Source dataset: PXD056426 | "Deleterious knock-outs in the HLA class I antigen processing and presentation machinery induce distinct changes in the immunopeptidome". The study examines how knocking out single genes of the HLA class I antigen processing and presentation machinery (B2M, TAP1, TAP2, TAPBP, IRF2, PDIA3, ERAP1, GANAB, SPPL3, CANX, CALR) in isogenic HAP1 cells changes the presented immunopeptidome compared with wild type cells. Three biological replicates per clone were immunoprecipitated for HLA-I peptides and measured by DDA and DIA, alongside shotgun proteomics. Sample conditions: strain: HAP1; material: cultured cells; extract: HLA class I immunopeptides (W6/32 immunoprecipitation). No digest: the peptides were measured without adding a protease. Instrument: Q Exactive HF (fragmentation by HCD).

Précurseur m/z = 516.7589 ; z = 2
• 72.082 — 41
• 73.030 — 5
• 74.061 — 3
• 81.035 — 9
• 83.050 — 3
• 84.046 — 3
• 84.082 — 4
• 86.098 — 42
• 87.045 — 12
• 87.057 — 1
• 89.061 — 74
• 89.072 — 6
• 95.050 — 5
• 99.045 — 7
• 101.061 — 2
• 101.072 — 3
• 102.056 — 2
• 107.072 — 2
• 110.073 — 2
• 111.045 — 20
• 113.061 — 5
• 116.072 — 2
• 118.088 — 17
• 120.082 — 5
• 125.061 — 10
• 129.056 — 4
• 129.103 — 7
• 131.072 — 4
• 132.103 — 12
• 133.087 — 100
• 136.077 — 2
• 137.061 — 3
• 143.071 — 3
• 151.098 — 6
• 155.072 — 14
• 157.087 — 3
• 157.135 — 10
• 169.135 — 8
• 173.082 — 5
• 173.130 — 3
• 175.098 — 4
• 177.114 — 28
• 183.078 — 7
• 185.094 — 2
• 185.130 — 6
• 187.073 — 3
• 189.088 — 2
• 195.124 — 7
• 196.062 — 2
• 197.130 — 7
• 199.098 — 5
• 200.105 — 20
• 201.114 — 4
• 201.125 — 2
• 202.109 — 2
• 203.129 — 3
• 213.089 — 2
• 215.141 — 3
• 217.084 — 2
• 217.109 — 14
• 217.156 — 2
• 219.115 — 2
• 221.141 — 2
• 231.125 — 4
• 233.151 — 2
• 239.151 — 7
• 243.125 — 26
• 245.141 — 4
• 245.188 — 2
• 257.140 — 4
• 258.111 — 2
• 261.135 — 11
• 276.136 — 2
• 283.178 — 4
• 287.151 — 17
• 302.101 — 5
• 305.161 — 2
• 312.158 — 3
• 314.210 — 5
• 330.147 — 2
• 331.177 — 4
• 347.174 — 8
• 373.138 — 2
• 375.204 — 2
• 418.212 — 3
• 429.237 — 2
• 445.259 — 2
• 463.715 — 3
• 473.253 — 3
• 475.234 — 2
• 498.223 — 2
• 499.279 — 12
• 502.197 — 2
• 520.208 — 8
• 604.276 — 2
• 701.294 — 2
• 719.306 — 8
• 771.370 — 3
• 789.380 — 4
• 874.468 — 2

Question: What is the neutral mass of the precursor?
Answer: Neutral mass = 2 × (m/z − 1.00728) = 1031.503 Da.

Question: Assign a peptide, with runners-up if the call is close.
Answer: AQFAGEDPVV (prob. 0.99)

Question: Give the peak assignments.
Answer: 118.09 (y1+) | 217.16 (y2+) | 314.21 (y3+) | 429.24 (y4+) | 200.11 (b2+) | 347.17 (b3+) | 418.21 (b4+) | 475.23 (b5+) | 604.28 (b6+) | 719.31 (b7+) | 183.08 (b2-NH3+) | 330.15 (b3-NH3+) | 701.29 (b7-H2O+) | 72.08 (V immonium) | 84.05 (E-H2O immonium) | 101.07 (Q immonium) | 102.06 (E immonium) | 120.08 (F immonium)

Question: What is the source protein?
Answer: E3 ubiquitin-protein ligase HERC2 (HERC2, O95714), residues 1250 to 1259.

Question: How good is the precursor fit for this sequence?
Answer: The m/z should be 516.7535 in theory, so the error is +10.5 ppm.

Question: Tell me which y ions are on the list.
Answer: y1, y2, y3 and y4.

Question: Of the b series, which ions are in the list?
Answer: b2, b3, b4, b5, b6 and b7.